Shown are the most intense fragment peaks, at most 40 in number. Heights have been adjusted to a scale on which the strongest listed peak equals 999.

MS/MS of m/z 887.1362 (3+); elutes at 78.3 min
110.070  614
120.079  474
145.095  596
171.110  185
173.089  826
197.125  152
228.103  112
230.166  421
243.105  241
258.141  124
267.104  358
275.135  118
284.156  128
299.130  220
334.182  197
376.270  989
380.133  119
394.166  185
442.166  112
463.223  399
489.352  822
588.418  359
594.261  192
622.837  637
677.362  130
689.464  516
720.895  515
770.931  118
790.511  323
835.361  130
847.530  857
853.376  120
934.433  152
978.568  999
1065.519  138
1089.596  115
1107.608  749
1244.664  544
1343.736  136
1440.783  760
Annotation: y1 at 376.270, y2 at 489.352, y3 at 588.418, y4 at 689.464, y5 at 790.511, y6 at 847.530, y7 at 978.568, y8 at 1107.608, y9 at 1244.664, y9²⁺ at 622.837, y10 at 1343.736, y11 at 1440.783, y11²⁺ at 720.895, b2 at 173.089, y8-H2O at 1089.596, a2 at 145.095, int. IG at 171.110, int. VP at 197.125, int. NGA at 243.105, int. IGS at 258.141, int. HE at 267.104, int. PVH at 334.182, int. PVHE at 463.223, int. PVHEM at 594.261, imm H at 110.070, imm F at 120.079, intact tag at 230.166
Putative peptide: TAIGSFNGALSTVPVHEMGTTVIK(tmt) (0.99)
Mass error: -14.5 ppm
Matched intensity: 88%
Backbone bonds with an ion: 12 of 23
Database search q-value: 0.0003
Measured neutral mass: 2658.387 Da
Stretches of unproven order: T1-A2, I3-V13

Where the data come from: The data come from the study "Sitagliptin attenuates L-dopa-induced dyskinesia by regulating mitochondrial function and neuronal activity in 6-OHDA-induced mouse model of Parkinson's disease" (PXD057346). Sample source (organism): Mus musculus. Experimental condition: run type: fraction series; material: striatum; mixed conditions: vehicle + L-dopa and sitagliptin + L-dopa; fraction: fraction 05. Digested with trypsin. Fragment spectra were generated by HCD and measured on Orbitrap Exploris 240.